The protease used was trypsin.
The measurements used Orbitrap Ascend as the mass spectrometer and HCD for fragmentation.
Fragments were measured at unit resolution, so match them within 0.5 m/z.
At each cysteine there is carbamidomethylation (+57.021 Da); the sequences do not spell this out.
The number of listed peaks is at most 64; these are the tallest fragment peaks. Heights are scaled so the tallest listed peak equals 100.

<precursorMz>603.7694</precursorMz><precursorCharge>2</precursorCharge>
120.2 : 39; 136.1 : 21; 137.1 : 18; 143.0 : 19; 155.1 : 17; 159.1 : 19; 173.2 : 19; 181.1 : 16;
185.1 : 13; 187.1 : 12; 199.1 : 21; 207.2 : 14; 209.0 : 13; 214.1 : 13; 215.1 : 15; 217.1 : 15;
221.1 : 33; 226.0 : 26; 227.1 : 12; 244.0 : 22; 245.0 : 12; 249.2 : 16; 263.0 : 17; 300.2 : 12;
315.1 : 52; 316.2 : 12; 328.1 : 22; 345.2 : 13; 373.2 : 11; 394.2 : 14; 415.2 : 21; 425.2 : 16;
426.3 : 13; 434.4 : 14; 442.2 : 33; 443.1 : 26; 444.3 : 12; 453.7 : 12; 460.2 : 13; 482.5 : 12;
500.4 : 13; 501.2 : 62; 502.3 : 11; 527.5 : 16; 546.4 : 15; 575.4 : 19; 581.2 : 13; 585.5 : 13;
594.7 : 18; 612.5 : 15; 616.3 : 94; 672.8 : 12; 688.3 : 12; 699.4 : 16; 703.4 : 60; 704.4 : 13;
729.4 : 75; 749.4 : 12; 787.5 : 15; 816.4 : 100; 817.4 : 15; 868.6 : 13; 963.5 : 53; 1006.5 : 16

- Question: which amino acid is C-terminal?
  K = lysine.

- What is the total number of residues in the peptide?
  Length: 9 residues.

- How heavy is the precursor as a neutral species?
  Neutral mass = 2 × (m/z − 1.00728) = 1205.524 Da.

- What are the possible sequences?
  ENFSLDWCK(+8.01) (high)

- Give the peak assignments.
  120.2 = imm F, 155.1 = y(1), 159.1 = imm W, 226.0 = b(2)-H2O, 244.0 = b(2), 315.1 = y(2), 373.2 = b(3)-H2O, 460.2 = b(4)-H2O, 501.2 = y(3), 502.3 = y(3) iso1, 594.7 = parent-H2O++, 616.3 = y(4), 688.3 = b(6)-H2O, 729.4 = y(5), 816.4 = y(6), 817.4 = y(6) iso1, 963.5 = y(7)

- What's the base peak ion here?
  m/z 816.4 is identified as y(6), representing the last 6 residues (SLDWCK), charge 1+.

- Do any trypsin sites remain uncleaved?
  No, none.

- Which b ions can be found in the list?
  b2.

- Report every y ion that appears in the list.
  y1, y2, y3, y4, y5, y6 and y7.